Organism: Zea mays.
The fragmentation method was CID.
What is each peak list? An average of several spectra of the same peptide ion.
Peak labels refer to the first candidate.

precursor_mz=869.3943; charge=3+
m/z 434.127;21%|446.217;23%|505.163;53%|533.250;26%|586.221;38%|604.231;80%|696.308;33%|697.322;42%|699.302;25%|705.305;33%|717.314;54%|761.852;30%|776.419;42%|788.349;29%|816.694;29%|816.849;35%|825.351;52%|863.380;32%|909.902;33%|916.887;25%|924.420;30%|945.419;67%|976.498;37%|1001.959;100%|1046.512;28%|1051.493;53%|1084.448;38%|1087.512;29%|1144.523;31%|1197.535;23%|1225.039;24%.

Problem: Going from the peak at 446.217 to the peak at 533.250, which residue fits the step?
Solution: The residue mass of serine (S) is 87.032, which matches the gap of 87.033.

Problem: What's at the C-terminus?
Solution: Lysine, K.

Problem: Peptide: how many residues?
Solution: It has 24 residues.

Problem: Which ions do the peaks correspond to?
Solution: 446.22: y4, 533.25: y5 +S, 696.31: y6 +Y, 825.35: y7 +E, 924.42: y8 +V, 1084.45: y9 +C[Carbamidomethyl], 1197.54: y10 +L, 697.32: y12(2+) +PV, 909.90: y16(2+), 945.42: y17(2+) +A, 1001.96: y18(2+) +L, 1051.49: y19(2+) +V, 1144.52: y21(2+) +DA, 816.69: y22(3+) +C[Carbamidomethyl], 434.13: b4, 505.16: b5 +A, 604.23: b6 +V, 717.31: b7 +L, 788.35: b8 +A, 705.31: b14(2+), 761.85: b15(2+) +L, 586.22: b6-18, 699.30: b7-18, 863.38: p-18(3+)

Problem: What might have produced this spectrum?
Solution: GTC[Carbamidomethyl]DAVLAC[Carbamidomethyl]HAGPVLC[Carbamidomethyl]VEYSPSDK
Assignment confidence: confident